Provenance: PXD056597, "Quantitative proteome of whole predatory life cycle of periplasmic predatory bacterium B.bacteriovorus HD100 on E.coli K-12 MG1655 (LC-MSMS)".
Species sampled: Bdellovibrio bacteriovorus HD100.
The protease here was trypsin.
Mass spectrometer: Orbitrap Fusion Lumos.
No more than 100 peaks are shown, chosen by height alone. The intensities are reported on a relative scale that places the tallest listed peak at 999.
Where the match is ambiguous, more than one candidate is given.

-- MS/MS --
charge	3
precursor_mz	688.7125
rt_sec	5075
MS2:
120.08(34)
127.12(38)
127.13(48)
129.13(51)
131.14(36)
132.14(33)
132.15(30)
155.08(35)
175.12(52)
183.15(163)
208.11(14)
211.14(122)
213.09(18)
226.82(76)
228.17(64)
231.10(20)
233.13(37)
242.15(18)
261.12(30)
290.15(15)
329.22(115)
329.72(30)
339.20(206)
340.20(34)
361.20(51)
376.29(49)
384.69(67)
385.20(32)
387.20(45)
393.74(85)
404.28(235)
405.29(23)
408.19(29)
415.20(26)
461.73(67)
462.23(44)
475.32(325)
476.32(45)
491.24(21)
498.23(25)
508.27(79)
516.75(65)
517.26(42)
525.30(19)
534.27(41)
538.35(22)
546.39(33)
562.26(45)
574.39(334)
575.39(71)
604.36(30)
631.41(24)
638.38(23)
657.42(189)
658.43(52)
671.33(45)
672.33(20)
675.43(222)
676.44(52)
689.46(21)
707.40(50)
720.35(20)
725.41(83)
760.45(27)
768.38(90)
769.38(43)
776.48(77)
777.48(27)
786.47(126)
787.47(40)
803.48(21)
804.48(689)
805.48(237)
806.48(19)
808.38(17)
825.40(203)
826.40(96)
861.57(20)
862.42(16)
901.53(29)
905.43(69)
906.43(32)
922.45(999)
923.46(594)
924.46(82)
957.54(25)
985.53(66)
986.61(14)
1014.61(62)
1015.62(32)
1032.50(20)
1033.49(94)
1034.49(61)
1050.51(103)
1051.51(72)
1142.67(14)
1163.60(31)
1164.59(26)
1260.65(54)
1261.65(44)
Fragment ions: immonium F at 120.08, reporter ion at 127.12, reporter ion at 127.13, reporter ion at 129.13, reporter ion at 131.14, reporter ion at 132.14, reporter ion at 132.15, int PG at 155.08, y1 at 175.12, int PL-28 at 183.15, int PL at 211.14, int TE-18 at 213.09, int TE at 231.10, int PY-28 at 233.13, int LQ at 242.15, int PY at 261.12, int PLQ at 339.20, int PLQ isotope at 340.20, y2 at 361.20, a1 at 376.29, y5^2+ at 384.69, y5^2+ isotope at 385.20, b1 at 404.28, b1 isotope at 405.29, int PYF at 408.19, int PGPY at 415.20, y7^2+ at 461.73, y7^2+ isotope at 462.23, b2 at 475.32, b2 isotope at 476.32, y3-17 at 491.24, y3 at 508.27, a3 at 546.39, int PGPYF at 562.26, b3 at 574.39, b3 isotope at 575.39, b4-18 at 657.42, b4-18 isotope at 658.43, y4 at 671.33, y4 isotope at 672.33, b4 at 675.43, b4 isotope at 676.44, y5 at 768.38, y5 isotope at 769.38, a5 at 776.48, a5 isotope at 777.48, b5-18 at 786.47, b5-18 isotope at 787.47, b5 at 804.48, b5 isotope at 805.48, b5 2nd isotope at 806.48, y6-17 at 808.38, y6 at 825.40, y6 isotope at 826.40, b6 at 901.53, y7-17 at 905.43, y7-17 isotope at 906.43, y7 at 922.45, y7 isotope at 923.46, y7 2nd isotope at 924.46, a7 at 986.61, b7 at 1014.61, b7 isotope at 1015.62, y8-17 at 1033.49, y8-17 isotope at 1034.49, y8 at 1050.51, y8 isotope at 1051.51, b8 at 1142.67, y9 at 1163.60, y9 isotope at 1164.59, y10 at 1260.65, y10 isotope at 1261.65
Proposed peptide: [TMTpro]-VAVTEPLQPGPYFWR [0.99]
Molecular formula: C93[13C]7H147N21[15N]2O24 | Calculated mass: 2063.1165 Da | Mass error: -0.4 ppm | From protein: FecR protein domain-containing protein (Bd2405, Q6MKI5) | Observed mass: 2063.116 Da | Residues the ladder does not order: none